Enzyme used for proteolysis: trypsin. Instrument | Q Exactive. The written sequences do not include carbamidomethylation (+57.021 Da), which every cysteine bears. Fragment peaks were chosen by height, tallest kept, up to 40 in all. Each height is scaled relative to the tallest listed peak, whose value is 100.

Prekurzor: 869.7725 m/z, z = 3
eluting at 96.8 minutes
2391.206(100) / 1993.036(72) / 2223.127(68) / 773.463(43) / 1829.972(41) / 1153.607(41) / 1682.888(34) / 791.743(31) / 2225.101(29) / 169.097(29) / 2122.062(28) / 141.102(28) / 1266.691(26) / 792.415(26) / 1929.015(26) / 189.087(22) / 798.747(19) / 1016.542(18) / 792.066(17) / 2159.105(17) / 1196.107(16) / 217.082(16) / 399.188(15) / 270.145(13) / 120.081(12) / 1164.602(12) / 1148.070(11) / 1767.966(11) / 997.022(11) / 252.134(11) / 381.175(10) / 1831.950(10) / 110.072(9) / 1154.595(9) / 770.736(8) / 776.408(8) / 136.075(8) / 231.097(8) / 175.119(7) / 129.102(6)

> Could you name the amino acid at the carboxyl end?
Arginine, i.e. R.

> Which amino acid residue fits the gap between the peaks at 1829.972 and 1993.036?
The step is 163.064; tyrosine (Y) has residue mass 163.063 and matches it.

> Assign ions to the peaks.
y1: 175.119
y7: 773.463
y9: 1016.542
y10: 1153.607
y11: 1266.691
y14(2+): 792.415
y15: 1682.888
y16: 1829.972
y17: 1993.036
y17(2+): 997.022
y18: 2122.062
y19: 2223.127
y21: 2391.206
y21(2+): 1196.107
b2: 217.082
a2: 189.087
int. PA-CO: 141.102
int. PA: 169.097
int. TE: 231.097
int. PAT-H2O: 252.134
int. PAT: 270.145
int. EPAT: 399.188
H immonium: 110.072
F immonium: 120.081
Y immonium: 136.075

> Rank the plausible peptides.
#1 SEPATEYFVM[Oxidation]AVIHNEPAIFGLR: confident

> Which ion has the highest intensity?
The signal at m/z 2391.206 is annotated y21: the last 21 residues (PATEYFVMAVIHNEPAIFGLR), charge 1+.